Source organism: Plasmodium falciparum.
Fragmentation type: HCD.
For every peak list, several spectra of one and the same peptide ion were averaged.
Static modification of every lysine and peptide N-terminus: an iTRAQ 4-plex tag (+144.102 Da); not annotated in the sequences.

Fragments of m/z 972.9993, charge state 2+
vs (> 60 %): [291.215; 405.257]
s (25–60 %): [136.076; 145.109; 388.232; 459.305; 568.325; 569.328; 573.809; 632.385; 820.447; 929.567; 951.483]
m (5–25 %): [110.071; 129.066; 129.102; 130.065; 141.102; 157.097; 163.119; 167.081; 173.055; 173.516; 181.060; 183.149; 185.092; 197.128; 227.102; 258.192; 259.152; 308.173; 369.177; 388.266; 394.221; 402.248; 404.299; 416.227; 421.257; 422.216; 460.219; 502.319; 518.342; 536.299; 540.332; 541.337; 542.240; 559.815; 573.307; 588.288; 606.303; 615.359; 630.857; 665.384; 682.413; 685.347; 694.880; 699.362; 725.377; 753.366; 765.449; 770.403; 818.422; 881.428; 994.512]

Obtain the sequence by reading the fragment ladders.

The precursor's neutral mass is 1943.984 Da, given m/z 972.9993 and charge 2+.

Take water plus a proton (19.018) as the start and read the y series from the C-terminus:
y1 291.215: +272.197 = K(+144.10)
y2 405.257: +114.042 = N
y3 518.342: +113.085 = L/I
y4 632.385: +114.043 = N
y6 820.447: +188.062 = a gap consistent with G + M, or S + T
y7 951.483: +131.036 = M
Difference between MH+ and the last y ion: 993.51 = a gap (residues unknown)

b ions, from the N-terminus, starting at a proton (1.007):
b1 259.152: +258.145 = N with the terminal +144.10
b2 422.216: +163.064 = Y
b4 606.303: +184.087 = a gap consistent with P + S
b5 753.366: +147.063 = F
b6 881.428: +128.062 = Q
b7 994.512: +113.084 = L/I

Putting the steps together: NY(184.087 Da)FQLM(188.062 Da)NLNK. This is not a full sequence. L stands for leucine or isoleucine, which have the same mass.

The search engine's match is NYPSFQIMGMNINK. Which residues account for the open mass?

184.087: PS, 184.085 by calculation
188.062: GM, 188.062 by calculation
Its calculated mass is 1943.984 Da, and the precursor gives 1943.984.

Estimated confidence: 99%
Assignments: 136.076 imm. Y; 145.109 intact tag; 259.152 b1; 291.215 y1; 388.232 y2-17; 394.221 a2; 405.257 y2; 422.216 b2; 460.219 internal PSFQ; 518.342 y3; 573.307 internal PSFQI; 588.288 b4-18; 606.303 b4; 615.359 y4-17; 632.385 y4; 725.377 a5; 753.366 b5; 820.447 y6; 881.428 b6; 951.483 y7; 994.512 b7